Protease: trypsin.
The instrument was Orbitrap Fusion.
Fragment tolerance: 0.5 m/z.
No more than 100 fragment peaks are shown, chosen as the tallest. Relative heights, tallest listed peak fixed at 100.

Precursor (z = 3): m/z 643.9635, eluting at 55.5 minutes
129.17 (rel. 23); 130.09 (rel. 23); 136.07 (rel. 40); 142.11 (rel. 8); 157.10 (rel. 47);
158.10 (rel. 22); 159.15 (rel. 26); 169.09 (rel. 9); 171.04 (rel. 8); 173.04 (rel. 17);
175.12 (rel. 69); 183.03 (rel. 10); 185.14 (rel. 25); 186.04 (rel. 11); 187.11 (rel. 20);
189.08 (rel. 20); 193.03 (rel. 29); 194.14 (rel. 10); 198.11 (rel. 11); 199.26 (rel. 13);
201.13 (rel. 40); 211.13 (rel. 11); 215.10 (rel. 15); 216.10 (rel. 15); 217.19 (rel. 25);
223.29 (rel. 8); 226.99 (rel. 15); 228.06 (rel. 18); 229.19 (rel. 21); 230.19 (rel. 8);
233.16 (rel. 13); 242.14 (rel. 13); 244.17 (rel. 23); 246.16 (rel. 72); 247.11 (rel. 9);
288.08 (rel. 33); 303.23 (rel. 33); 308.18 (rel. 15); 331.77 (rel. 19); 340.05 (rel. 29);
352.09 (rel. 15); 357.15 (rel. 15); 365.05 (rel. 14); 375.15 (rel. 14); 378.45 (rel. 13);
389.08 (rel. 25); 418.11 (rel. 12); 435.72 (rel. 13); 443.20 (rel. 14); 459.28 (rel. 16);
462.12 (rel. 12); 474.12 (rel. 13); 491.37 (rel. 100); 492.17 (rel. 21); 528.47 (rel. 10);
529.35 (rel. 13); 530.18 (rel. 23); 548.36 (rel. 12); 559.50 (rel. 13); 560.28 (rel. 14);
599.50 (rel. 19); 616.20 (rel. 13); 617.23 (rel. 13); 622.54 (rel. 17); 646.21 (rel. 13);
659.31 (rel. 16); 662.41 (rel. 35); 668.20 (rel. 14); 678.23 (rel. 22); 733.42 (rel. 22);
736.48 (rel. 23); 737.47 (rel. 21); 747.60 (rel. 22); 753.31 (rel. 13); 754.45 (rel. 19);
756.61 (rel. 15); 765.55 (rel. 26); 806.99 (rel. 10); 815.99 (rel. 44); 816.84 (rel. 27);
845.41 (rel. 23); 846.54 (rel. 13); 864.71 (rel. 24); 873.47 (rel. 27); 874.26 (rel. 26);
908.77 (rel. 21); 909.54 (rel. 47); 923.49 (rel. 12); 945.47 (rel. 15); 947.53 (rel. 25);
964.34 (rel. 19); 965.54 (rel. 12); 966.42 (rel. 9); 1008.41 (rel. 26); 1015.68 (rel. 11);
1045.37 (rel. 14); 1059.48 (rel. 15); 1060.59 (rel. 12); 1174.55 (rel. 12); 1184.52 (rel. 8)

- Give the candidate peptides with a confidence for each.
  IADTGTQFDGMDRFEAR, firm

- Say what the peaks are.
  157.10 is a2 or y1-H2O, 175.12 is y1, 185.14 is b2, 201.13 is b4++, 246.16 is y2, 375.15 is y3, 491.37 is y8++, 622.54 is y10++, 678.23 is y5, 765.55 is y13++, 815.99 is y14++, 873.47 is y15++

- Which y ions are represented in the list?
  y1, y2, y3, y5, y8, y10, y13, y14 and y15.